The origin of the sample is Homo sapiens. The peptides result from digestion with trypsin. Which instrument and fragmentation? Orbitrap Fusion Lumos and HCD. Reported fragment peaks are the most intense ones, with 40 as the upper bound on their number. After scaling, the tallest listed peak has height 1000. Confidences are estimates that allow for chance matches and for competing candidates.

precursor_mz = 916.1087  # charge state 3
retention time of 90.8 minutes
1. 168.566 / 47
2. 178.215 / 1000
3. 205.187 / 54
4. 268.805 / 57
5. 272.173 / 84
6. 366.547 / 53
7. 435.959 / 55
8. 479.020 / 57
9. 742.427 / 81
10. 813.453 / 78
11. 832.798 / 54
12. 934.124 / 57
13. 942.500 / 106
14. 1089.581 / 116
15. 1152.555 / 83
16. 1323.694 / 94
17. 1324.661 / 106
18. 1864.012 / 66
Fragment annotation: 1089.58: y8+, 942.50: y7+, 1323.69: y10+, 272.17: y2+, 742.43: y5+, 813.45: y6+
Proposed sequence: GGESIFGQLYGDQASFFEAEK[+114.0429]VPR
Conf.: 0.90
Could also be: none close
Monoisotopic mass: 2745.3035 Da
Precursor error: +0.3 ppm
Intensity explained: 25%
Backbone bonds with an ion: 6 of 23
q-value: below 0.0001
Source protein: Peptidyl-prolyl cis-trans isomerase-like 4 (PPIL4, Q8WUA2)
Residues: 62-85
Taxon: Homo sapiens
Measured neutral mass: 2745.304 Da
Order not shown by the fragments: G1-A14, S15-F16, E20-V22, P23-R24